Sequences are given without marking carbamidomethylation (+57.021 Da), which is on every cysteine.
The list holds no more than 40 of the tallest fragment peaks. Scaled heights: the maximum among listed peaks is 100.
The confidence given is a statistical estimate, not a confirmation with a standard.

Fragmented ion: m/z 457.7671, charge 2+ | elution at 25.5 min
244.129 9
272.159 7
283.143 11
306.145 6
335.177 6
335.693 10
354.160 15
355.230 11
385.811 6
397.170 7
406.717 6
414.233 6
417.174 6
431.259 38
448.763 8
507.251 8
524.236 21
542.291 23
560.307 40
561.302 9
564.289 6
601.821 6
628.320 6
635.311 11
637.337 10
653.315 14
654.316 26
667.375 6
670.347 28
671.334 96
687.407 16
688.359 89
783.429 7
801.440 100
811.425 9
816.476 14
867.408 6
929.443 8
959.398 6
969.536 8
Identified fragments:
y2-NH3	244.129
b3	355.230
y4-NH3	414.233
y4	431.259
precursor-H2O++	448.763
y5-H2O	542.291
y5	560.307
y6-H2O	670.347
y6-NH3	671.334
y6	688.359
y7-H2O	783.429
y7	801.440
First choice: LLQELGNK (prob. 99%)
Formula: C40H71N11O13; Precursor mass error: -4.0 ppm; Matched intensity: 63%; Precursor neutral mass: 913.520 Da

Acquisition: Cleaved with trypsin. The instrument in this experiment was timsTOF Pro.